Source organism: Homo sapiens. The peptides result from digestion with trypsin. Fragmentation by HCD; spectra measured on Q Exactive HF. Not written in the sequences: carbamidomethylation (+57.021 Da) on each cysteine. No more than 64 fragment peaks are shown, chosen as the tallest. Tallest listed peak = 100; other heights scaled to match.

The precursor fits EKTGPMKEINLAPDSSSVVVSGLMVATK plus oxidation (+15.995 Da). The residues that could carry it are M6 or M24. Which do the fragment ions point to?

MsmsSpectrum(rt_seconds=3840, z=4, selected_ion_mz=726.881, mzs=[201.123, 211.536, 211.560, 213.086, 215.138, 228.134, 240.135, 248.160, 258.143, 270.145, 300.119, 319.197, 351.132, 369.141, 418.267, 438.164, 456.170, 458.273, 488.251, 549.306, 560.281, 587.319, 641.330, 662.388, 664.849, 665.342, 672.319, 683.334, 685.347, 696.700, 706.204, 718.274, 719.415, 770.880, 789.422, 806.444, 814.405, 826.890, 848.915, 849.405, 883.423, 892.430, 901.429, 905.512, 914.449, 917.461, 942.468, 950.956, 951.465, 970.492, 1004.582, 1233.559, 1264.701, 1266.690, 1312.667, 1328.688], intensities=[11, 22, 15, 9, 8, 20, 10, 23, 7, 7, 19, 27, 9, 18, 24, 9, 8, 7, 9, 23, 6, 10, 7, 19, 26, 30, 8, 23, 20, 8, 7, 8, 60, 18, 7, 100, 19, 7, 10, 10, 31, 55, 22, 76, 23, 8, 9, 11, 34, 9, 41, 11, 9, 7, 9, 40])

y7 at 719.415, y8 at 806.444 and y9 at 905.512 will fit M6 but will not fit M24. Site assignment: M6 (EKTGPM(+15.99)KEINLAPDSSSVVVSGLMVATK).

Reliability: confident, 99%
Fragment ions: 806.444 -> y8, 905.512 -> y9, 719.415 -> y7, 892.430 -> b17-H2O 2+, 1004.582 -> y10, 1328.688 -> b12, 319.197 -> y3, 664.849 -> b12 2+, 418.267 -> y4, 549.306 -> y5, 248.160 -> y2, 901.429 -> b17 2+, 228.134 -> int. IN, 300.119 -> int. PDS, 662.388 -> y6, 814.405 -> b15 2+, 770.880 -> b14 2+, 201.123 -> y4-NH3 2+, 848.915 -> b16-H2O 2+, 240.135 -> b2-H2O, 849.405 -> b16-NH3 2+, 213.086 -> int. PD, 258.143 -> b2, 789.422 -> y8-NH3